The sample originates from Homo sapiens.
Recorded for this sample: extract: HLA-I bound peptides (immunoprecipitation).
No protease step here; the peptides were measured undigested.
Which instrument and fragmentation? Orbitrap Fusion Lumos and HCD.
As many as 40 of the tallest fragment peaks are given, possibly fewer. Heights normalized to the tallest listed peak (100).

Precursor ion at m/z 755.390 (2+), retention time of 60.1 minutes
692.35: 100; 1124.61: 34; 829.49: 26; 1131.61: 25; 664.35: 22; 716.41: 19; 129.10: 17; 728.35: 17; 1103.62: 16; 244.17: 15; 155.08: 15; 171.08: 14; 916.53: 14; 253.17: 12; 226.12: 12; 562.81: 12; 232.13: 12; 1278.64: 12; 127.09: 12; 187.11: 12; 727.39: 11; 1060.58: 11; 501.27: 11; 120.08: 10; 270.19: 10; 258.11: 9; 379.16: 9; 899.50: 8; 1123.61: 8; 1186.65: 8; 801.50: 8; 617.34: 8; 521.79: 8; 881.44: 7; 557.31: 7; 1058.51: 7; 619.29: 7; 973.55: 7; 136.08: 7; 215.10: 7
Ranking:
#1 LRPSYVLSGSAM[Oxidation]NV, confident, 99%
Modified residues: oxidation on M12
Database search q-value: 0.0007
From protein: Carbamoyl-phosphate synthase [ammonia], mitochondrial (CPS1, P31327)
Species: Homo sapiens
Observed mass: 1508.765 Da
Order not fixed by the main ion series: L1-R2, P3-Y5, N13-V14
Matched peaks:
692.35: 100 <n/a>; 1124.61: 34 <n/a>; 829.49: 26 <b7>; 1131.61: 25 <b11>; 664.35: 22 <n/a>; 716.41: 19 <b6>; 129.10: 17 <n/a>; 728.35: 17 <n/a>; 1103.62: 16 <a11>; 244.17: 15 <n/a>; 155.08: 15 <n/a>; 171.08: 14 <n/a>; 916.53: 14 <b8>; 253.17: 12 <b2-NH3>; 226.12: 12 <n/a>; 562.81: 12 <n/a>; 232.13: 12 <y2>; 1278.64: 12 <b12>; 127.09: 12 <n/a>; 187.11: 12 <n/a>; 727.39: 11 <n/a>; 1060.58: 11 <b10>; 501.27: 11 <n/a>; 120.08: 10 <n/a>; 270.19: 10 <b2>; 258.11: 9 <n/a>; 379.16: 9 <y3>; 899.50: 8 <b8-NH3>; 1123.61: 8 <n/a>; 1186.65: 8 <n/a>; 801.50: 8 <a7>; 617.34: 8 <b5>; 521.79: 8 <b10-H2O^2+>; 881.44: 7 <n/a>; 557.31: 7 <b11-H2O^2+>; 1058.51: 7 <n/a>; 619.29: 7 <n/a>; 973.55: 7 <b9>; 136.08: 7 <Imm-Y>; 215.10: 7 <y2-NH3>